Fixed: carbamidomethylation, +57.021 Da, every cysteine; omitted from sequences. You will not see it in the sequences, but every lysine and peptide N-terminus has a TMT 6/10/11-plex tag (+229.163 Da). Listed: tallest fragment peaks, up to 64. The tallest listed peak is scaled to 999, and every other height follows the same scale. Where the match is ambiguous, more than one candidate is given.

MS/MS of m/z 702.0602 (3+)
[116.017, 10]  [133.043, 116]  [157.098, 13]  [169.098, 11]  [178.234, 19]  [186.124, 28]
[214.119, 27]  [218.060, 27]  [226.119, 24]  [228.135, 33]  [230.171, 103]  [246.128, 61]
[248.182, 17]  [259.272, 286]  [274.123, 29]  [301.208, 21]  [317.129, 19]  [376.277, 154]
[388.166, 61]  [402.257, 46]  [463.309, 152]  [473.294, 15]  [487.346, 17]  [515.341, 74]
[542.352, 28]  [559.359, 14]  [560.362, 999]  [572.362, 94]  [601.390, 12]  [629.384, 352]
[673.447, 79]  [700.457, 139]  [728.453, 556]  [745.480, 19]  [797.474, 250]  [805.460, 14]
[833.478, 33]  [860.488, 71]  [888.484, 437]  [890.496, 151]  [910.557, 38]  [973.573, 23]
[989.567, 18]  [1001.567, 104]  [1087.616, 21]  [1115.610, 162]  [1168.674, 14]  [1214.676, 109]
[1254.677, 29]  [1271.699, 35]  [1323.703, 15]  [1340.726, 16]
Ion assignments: y1 = 376.277, y2 = 463.309, y3 = 560.362, y4 = 673.447, y5 = 833.478, y6 = 890.496, y7 = 989.567, b1 = 301.208, b2 = 402.257, b3 = 515.341, b4 = 572.362, b5 = 629.384, b6 = 728.453, b7 = 888.484, b8 = 1001.567, b9 = 1115.610, b10 = 1214.676, b11 = 1271.699, y3-H2O = 542.352, b11-NH3 = 1254.677, a3 = 487.346, a5 = 601.390, a6 = 700.457, a7 = 860.488, a8 = 973.573, a9 = 1087.616, internal GV = 157.098, internal NV-CO = 186.124, internal NV = 214.119, internal GC = 218.060, internal LN = 228.135, internal CL-CO = 246.128, internal CL = 274.123, internal GVC = 317.129, internal CLN = 388.166, imm(C(cam)) = 133.043, intact tag = 230.171
Best hit: ATLGGVCLNVGCIPSK
How sure: very strong, 99%
PTMs: only the fixed ones
Formula: C85[13C]8H160N22[15N]2O26S2
Calculated monoisotopic mass: 2103.1586 Da
Error: +0.1 ppm
Share of listed intensity explained: 85%
Bond coverage: 15 of 15
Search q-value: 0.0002
Species: Bacillus subtilis
Observed mass: 2103.159 Da
Order not shown by the fragments: none

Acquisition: Sample origin: Bacillus subtilis PY79. Sample conditions: strain: PY79; material: mature spores; extract: high pH reversed-phase peptide fraction; fraction: 7. The proteins were cleaved with trypsin. Instrument = Orbitrap Fusion.